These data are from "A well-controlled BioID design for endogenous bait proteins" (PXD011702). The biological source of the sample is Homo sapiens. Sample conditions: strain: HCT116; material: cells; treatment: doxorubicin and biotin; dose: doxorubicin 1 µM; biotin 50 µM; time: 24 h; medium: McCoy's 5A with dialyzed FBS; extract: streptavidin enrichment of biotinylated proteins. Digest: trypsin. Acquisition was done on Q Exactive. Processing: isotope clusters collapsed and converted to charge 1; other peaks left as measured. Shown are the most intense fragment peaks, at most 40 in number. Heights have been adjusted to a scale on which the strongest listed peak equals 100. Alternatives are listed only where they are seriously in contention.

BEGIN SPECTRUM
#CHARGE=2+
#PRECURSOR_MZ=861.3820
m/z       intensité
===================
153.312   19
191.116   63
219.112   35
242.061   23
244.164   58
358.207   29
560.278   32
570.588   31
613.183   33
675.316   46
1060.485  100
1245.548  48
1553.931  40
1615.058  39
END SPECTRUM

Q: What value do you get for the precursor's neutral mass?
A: Taking the proton mass 1.00728 off the m/z and then multiplying by 2 gives 1720.749 Da.

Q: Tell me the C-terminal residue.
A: It is lysine (K).

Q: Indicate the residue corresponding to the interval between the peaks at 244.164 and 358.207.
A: The step is 114.043; asparagine (N) has residue mass 114.043 and matches it.

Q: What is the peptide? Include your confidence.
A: AFEEGQAQWDCVNPK
Probability correct: 99%

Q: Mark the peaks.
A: 244.164 -> y2 | 358.207 -> y3 | 560.278 -> y5 | 675.316 -> y6 | 1060.485 -> y9 | 1245.548 -> y11 | 219.112 -> b2 | 191.116 -> a2

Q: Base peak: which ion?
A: mz=1060.485; ion=y9; description=the last 9 residues (AQWDCVNPK), charge 1+

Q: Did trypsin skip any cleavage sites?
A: None.